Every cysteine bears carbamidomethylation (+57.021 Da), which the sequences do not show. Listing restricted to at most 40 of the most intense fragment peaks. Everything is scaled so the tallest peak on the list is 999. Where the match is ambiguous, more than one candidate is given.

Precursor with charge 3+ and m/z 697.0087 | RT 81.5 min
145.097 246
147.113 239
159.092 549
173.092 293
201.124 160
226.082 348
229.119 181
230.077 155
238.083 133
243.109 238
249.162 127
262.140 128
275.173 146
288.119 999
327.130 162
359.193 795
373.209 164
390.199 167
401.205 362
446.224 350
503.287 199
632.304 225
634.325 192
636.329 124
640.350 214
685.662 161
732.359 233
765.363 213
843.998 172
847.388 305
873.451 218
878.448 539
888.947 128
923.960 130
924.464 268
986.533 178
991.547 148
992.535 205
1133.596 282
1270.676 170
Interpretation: NQADNIYHFLLQWSPDK, 99%
Mods: none; Calculated monoisotopic mass: 2088.0065 Da; Error: -1.1 ppm; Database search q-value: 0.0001; Observed mass: 2088.004 Da; Order not shown by the fragments: N1-Q2, A3-H8, L11-Q12
Fragment assignments:
ion	m/z
y1	147.11
immonium W	159.09
b2-NH3	226.08
b2	243.11
y2	262.14
y3	359.19
y4	446.22
y5	632.30
y7	873.45
y15^2	923.96
y15^2 iso1	924.46
y8	986.53
y9	1133.60

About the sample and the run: Protease used: trypsin. Fragmentation | HCD.